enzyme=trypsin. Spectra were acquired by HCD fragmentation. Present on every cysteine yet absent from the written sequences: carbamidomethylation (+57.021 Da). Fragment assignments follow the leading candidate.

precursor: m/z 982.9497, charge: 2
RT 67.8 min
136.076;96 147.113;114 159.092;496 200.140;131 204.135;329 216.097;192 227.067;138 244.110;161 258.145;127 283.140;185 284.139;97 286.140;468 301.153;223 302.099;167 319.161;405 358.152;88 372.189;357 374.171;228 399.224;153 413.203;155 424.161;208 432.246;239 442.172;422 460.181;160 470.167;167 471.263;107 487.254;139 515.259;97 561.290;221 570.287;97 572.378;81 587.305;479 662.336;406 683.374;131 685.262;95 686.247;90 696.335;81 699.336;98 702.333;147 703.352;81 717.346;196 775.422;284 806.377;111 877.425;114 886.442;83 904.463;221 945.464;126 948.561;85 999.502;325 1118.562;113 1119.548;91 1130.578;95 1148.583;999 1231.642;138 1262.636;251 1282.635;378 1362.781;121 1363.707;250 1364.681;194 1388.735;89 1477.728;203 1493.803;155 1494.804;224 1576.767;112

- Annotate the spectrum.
  1148.583 is y10; 159.092 is imm W; 286.140 is int. IDG; 662.336 is y6; 319.161 is y3; 204.135 is y2; 775.422 is y7; 1262.636 is y11; 432.246 is y4; 374.171 is int. PFE; 301.153 is y3-H2O; 904.463 is y8; 561.290 is y5; 1477.728 is y13; 717.346 is int. PFELTE; 216.097 is int. NT; 302.099 is b3; 470.167 is b4-H2O; 244.110 is int. GW; 487.254 is int. PFEL; 227.067 is b2-H2O; 147.113 is y1; 685.262 is b6-H2O; 1130.578 is y10-H2O; 686.247 is b6-NH3; 358.152 is int. GWN

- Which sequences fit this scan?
    EDGWNTNPFELTEIDGK	0.99
Probable co-eluting peptide: NIYDAGVIQLAGSFPGEGR, charge 2, m/z 982.50; its peaks: 515.259 is y5; 806.377 is y8; 1118.562 is y11; 1231.642 is y12